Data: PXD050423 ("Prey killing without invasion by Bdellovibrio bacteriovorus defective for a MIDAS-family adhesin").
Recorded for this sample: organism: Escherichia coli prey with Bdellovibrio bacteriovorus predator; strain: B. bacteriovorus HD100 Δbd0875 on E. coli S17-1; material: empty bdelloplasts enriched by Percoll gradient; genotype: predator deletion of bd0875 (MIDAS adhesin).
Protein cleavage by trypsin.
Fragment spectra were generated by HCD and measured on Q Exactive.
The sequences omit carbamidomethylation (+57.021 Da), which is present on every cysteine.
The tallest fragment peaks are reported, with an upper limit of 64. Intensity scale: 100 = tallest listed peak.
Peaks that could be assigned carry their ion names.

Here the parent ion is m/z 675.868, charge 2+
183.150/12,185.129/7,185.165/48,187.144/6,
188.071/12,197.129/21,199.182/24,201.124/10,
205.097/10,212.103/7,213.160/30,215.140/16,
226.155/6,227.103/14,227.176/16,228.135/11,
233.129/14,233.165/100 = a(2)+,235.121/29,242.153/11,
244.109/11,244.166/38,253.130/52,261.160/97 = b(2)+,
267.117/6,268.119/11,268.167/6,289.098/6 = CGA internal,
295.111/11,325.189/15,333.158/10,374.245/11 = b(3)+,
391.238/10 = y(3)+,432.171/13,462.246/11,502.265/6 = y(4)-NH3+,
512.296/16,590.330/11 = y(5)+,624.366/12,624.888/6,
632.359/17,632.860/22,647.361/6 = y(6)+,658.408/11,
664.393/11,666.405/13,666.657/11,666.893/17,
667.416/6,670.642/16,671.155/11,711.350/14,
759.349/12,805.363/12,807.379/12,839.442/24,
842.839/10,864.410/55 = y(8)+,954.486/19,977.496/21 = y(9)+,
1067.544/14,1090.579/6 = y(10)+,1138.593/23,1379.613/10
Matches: {"LFLLGCGAQMLK": "99%"}
Calculated mass: 1349.7199 Da | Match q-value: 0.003 | Termini: one end was not made by the enzyme